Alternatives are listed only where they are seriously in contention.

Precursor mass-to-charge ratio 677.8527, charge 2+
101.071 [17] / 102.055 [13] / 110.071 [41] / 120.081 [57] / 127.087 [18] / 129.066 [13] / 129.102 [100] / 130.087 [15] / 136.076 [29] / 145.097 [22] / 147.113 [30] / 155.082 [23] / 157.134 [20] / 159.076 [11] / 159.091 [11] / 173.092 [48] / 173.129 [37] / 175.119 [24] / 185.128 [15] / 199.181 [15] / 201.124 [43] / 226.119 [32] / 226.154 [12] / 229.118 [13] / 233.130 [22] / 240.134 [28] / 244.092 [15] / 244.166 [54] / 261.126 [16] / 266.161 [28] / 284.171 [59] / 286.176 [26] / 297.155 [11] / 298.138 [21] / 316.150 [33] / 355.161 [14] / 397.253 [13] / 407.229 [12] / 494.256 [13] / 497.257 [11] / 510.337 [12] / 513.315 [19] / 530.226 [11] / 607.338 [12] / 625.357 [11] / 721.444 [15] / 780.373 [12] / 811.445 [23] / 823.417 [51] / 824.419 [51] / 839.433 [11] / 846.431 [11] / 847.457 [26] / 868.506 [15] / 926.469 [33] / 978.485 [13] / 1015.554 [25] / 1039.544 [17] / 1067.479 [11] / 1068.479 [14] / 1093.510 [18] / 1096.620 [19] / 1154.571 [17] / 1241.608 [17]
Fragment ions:
147.113	y1 +K
284.171	y2 +H
397.253	y3 +I
510.337	y4 +L
625.357	y5 +D
811.445	y6 +W
926.469	y7 +D
1039.544	y8 +L
1154.571	y9 +D
1241.608	y10 +S
201.124	b2 +IS
316.150	b3 +D
129.102	y1-H2O
130.087	y1-NH3
266.161	y2-H2O
298.138	b3-H2O
173.129	a2
530.226	DLDW internal
110.071	imm(H)
159.091	imm(W)
Candidate: ISDLDWDLIHK
P(correct): 0.99
Alternatives: none found
Molecular formula: C62H95N15O19 | Error: -1.5 ppm | Backbone bonds with an ion: 10 of 10 | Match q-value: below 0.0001 | From protein: Peroxisomal multifunctional enzyme type 2 (DPMN_113046, A0A9D4KHP8) | Measured neutral mass: 1353.691 Da | Order not shown by the fragments: none

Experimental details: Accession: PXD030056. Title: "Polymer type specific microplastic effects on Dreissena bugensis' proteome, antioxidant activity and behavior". Source species: Dreissena rostriformis bugensis. Recorded for this sample: material: digestive gland. Digest: trypsin. MS used: Q Exactive HF-X.